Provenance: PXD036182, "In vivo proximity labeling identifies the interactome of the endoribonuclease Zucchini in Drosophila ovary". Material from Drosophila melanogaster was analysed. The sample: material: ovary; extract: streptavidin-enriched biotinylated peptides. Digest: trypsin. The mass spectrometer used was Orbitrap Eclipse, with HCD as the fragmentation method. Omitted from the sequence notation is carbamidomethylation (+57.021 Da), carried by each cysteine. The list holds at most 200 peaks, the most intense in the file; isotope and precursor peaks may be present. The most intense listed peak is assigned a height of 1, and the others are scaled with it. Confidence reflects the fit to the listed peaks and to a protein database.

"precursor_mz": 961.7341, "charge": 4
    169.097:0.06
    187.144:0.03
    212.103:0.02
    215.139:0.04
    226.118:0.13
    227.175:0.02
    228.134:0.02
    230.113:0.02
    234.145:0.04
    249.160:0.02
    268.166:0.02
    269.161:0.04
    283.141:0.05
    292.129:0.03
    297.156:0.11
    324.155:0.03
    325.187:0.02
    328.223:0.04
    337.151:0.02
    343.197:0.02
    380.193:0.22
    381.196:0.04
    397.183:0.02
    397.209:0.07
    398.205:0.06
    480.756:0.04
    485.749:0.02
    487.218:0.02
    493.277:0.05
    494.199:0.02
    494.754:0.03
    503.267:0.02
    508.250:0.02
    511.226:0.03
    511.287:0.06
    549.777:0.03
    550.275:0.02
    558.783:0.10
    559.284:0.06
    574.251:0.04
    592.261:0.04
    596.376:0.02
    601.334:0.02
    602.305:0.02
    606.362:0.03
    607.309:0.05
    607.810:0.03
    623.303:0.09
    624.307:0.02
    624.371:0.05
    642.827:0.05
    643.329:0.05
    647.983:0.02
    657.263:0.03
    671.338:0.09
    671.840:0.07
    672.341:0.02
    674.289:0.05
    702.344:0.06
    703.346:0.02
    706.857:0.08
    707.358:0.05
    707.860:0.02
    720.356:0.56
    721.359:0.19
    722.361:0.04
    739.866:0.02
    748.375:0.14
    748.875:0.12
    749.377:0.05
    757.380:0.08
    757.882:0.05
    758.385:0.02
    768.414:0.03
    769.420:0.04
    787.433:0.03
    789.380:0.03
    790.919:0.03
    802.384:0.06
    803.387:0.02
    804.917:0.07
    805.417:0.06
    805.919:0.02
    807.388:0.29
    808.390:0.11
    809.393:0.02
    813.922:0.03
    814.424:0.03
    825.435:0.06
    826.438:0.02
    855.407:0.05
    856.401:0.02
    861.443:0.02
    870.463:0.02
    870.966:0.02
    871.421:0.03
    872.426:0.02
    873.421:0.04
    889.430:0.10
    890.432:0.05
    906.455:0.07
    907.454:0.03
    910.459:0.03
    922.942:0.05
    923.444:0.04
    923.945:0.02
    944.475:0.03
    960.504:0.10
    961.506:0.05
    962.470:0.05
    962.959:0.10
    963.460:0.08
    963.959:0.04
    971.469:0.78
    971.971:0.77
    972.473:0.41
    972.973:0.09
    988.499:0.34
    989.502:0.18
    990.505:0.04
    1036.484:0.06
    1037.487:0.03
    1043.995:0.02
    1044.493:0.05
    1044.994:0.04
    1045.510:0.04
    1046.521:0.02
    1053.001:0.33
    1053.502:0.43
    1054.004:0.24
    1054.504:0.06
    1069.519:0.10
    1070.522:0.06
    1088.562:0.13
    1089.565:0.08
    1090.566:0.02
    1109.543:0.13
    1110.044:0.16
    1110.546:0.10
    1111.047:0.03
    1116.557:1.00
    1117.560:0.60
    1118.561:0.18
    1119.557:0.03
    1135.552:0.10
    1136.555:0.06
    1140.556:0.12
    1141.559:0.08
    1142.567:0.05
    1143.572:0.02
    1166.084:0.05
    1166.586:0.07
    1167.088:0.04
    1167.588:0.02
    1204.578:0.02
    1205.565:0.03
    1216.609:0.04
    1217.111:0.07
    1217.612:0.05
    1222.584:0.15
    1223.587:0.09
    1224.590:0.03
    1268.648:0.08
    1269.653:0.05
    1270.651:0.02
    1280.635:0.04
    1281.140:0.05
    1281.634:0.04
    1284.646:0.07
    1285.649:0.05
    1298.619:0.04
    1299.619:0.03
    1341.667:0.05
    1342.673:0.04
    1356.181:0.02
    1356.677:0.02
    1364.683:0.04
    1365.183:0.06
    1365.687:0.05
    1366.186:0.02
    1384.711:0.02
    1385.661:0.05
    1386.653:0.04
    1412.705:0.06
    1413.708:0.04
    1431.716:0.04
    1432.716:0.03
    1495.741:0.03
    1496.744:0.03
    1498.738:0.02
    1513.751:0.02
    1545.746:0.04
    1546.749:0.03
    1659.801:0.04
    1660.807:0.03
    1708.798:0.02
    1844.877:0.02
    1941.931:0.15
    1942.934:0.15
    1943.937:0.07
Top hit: AGYGPRWTVQPAGATLLYPGQNNYKAYVSPPEYSK
Match probability: 0.99
Modified residues: none; Calculated mass: 3842.9057 Da; Error: +0.4 ppm; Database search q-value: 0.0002; Protein: Chorion protein S19 (Cp19, P07186); Protein's organism: Drosophila melanogaster; Measured neutral mass: 3842.907 Da
Fragment annotation: 169.097: int PA; 187.144: int TL-CO; 212.103: int GAT-H2O; 215.139: int TL; 226.118: int QP; 227.175: int LL; 228.134: int VQ; 230.113: int GAT; 234.145: y2+; 283.141: int PGQ; 292.129: b3+; 297.156: int QPA; 324.155: int PPE; 325.187: int VQP; 328.223: int TLL; 343.197: int GATL; 397.183: int PGQN; 397.209: y3+; 398.205: int PAGAT; 485.749: b9-H2O++; 487.218: int PPEY; 494.754: b9++; 511.226: int PGQNN; 511.287: int PAGATL; 549.777: b10-H2O++; 550.275: b10-H2O++ isotope; 558.783: b10++; 559.284: b10++ isotope; 574.251: int PPEYS; 602.305: b6+; 607.309: b11++; 607.810: b11++ isotope; 623.303: y5+; 624.307: y5+ isotope; 642.827: b12++; 643.329: b12++ isotope; 647.983: y17+++; 671.338: b13++; 671.840: b13++ isotope; 672.341: b13++ 2nd isotope; 674.289: int PGQNNY; 706.857: b14++; 707.358: b14++ isotope; 707.860: b14++ 2nd isotope; 720.356: y6+; 721.359: y6+ isotope; 722.361: y6+ 2nd isotope; 748.375: b15-H2O++; 748.875: b15-H2O++ isotope; 749.377: b15-H2O++ 2nd isotope; 757.380: b15++; 757.882: b15++ isotope; 758.385: b15++ 2nd isotope; 768.414: int PRWTVQ; 789.380: y7-H2O+; 804.917: b16-H2O++; 805.417: b16-H2O++ isotope; 805.919: b16-H2O++ 2nd isotope; 807.388: y7+; 808.390: y7+ isotope; 809.393: y7+ 2nd isotope; 813.922: b16++; 814.424: b16++ isotope; 870.463: b17++; 870.966: b17++ isotope; 871.421: b8-H2O+; 872.426: b8-H2O+ isotope; 889.430: b8+; 890.432: b8+ isotope; 906.455: y8+; 907.454: y8+ isotope; 922.942: y16++; 923.444: y16++ isotope; 923.945: y16++ 2nd isotope; 960.504: a9+; 961.506: a9+ isotope; 971.469: y17++; 971.971: y17++ isotope; 972.473: y17++ 2nd isotope; 972.973: y17++ 3rd isotope; 988.499: b9+; 989.502: b9+ isotope; 990.505: b9+ 2nd isotope; 1043.995: y18-H2O++; 1044.493: y18-NH3++; 1044.994: y18-NH3++ isotope; 1053.001: y18++; 1053.502: y18++ isotope; 1054.004: y18++ 2nd isotope; 1054.504: y18++ 3rd isotope; 1069.519: y9+; 1070.522: y9+ isotope; 1088.562: a10+; 1089.565: a10+ isotope; 1090.566: a10+ 2nd isotope; 1109.543: y19++; 1110.044: y19++ isotope; 1110.546: y19++ 2nd isotope; 1111.047: y19++ 3rd isotope; 1116.557: b10+; 1117.560: b10+ isotope; 1118.561: b10+ 2nd isotope; 1119.557: b10+ 3rd isotope; 1140.556: y10+; 1141.559: y10+ isotope; 1142.567: y10+ 2nd isotope; 1143.572: y10+ 3rd isotope; 1166.084: y20++; 1166.586: y20++ isotope; 1167.088: y20++ 2nd isotope; 1167.588: y20++ 3rd isotope; 1216.609: y21++; 1217.111: y21++ isotope; 1217.612: y21++ 2nd isotope; 1268.648: y11+; 1269.653: y11+ isotope; 1270.651: y11+ 2nd isotope; 1280.635: y23++; 1281.140: y23++ isotope; 1281.634: y23++ 2nd isotope; 1284.646: b12+; 1285.649: b12+ isotope; 1341.667: b13+; 1342.673: b13+ isotope; 1356.181: y25-NH3++; 1356.677: y25-NH3++ isotope; 1364.683: y25++; 1365.183: y25++ isotope; 1365.687: y25++ 2nd isotope; 1366.186: y25++ 3rd isotope; 1384.711: a14+; 1412.705: b14+; 1413.708: b14+ isotope; 1431.716: y12+; 1432.716: y12+ isotope; 1495.741: b15-H2O+; 1496.744: b15-H2O+ isotope; 1513.751: b15+; 1545.746: y13+; 1546.749: y13+ isotope; 1659.801: y14+; 1660.807: y14+ isotope; 1844.877: y16+; 1941.931: y17+; 1942.934: y17+ isotope; 1943.937: y17+ 2nd isotope